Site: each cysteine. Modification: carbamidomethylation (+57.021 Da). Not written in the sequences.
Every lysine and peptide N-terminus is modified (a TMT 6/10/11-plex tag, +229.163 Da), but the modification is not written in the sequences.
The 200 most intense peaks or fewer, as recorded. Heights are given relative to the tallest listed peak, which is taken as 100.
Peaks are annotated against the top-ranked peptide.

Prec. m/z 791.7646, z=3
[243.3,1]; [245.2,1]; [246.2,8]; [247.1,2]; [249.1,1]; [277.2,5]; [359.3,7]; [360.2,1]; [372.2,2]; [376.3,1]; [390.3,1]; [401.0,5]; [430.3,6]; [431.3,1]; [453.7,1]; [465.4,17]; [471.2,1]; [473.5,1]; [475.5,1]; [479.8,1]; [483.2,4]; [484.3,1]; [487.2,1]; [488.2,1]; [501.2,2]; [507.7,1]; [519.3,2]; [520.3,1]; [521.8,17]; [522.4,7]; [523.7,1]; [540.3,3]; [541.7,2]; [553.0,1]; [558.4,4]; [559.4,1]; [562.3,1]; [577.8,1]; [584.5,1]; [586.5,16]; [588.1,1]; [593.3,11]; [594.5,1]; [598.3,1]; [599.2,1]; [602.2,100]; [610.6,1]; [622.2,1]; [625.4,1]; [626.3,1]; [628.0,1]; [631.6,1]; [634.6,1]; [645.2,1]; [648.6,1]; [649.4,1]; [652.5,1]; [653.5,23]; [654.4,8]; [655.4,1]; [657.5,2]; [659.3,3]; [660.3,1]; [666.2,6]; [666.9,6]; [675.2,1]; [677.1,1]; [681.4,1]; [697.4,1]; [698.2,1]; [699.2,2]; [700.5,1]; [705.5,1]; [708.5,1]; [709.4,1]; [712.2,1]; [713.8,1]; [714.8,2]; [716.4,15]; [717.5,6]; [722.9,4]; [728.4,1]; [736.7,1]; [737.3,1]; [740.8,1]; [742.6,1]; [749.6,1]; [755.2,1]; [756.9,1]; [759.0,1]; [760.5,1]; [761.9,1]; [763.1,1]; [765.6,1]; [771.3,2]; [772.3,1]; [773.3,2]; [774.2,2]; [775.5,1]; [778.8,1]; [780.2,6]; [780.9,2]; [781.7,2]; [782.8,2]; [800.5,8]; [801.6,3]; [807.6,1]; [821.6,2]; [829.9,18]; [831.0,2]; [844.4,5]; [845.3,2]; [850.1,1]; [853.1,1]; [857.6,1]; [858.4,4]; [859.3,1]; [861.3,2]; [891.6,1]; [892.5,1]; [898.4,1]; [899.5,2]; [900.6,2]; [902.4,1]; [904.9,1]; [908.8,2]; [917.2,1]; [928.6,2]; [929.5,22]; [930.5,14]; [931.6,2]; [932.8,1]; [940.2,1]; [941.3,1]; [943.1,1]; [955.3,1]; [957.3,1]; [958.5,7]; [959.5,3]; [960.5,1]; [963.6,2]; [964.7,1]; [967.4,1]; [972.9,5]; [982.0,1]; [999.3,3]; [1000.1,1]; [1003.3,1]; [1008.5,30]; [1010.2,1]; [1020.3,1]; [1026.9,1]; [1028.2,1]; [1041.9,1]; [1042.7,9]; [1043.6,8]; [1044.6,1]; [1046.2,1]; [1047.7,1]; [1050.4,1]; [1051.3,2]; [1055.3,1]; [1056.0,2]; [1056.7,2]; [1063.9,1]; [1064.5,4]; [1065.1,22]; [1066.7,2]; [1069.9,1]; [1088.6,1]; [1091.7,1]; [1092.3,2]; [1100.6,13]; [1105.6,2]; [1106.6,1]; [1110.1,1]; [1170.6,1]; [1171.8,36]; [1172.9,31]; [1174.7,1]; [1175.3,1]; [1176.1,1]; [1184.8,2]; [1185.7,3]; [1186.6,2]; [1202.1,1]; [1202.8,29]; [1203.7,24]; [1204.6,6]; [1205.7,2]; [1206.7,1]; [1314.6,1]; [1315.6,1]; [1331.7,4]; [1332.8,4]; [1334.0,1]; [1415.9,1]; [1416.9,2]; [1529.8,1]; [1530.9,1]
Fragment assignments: 246.2 is y(2), 359.3 is y(3), 360.2 is y(3) M+1, 430.3 is y(4), 431.3 is y(4) M+1, 465.4 is b(3)-H2O or b(7)++, 483.2 is b(3), 484.3 is b(3) M+1, 521.8 is b(8)++, 522.4 is b(4)-H2O, 558.4 is y(5), 559.4 is y(5) M+1, 586.5 is b(9)++, 593.3 is y(11)-NH3++ or y(11)-H2O++, 602.2 is y(11)++, 653.5 is b(5), 654.4 is b(5) M+1, 659.3 is y(6), 660.3 is y(6) M+1, 716.4 is y(7), 717.5 is y(7) M+1, 722.9 is y(13)++, 800.5 is b(6), 801.6 is b(6) M+1, 829.9 is b(13)++, 844.4 is y(8), 845.3 is y(8) M+1, 861.3 is y(15)++, 929.5 is b(7), 930.5 is b(7) M+1, 958.5 is y(9), 959.5 is y(9) M+1, 963.6 is b(16)-H2O++, 1008.5 is b(17)++, 1042.7 is b(8), 1171.8 is b(9), 1172.9 is b(9) M+1, 1185.7 is y(11)-NH3, 1186.6 is y(11)-NH3 M+1, 1202.8 is y(11), 1203.7 is y(11) M+1, 1331.7 is y(12), 1332.8 is y(12) M+1
Putative IDs:
* GPVGIFEIEPFNQGTQAIAR	almost certain, 99%
Calculated mass: 2372.2691 Da | Mass error: +1.2 ppm | Matched intensity: 67% | Bonds covered: 14 of 19 | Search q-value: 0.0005 | Source protein: Phosphoglycerate kinase (PGK, A0SNX2) | Location: 321-340 | Precursor neutral mass: 2372.272 Da | Cleavage: one end was not made by the enzyme | Residues the ladder does not order: G1-V3, G4-I5, P10-F11, A19-R20

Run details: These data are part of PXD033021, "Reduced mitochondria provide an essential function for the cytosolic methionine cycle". This one is from Paratrimastix pyriformis. The sample: material: cells; tmt channels: differential centrifugation subcellular fractions (LOPIT). Protease used: trypsin. How were the spectra acquired? On Orbitrap Fusion, using CID. Fragment m/z values are accurate only to about 0.5.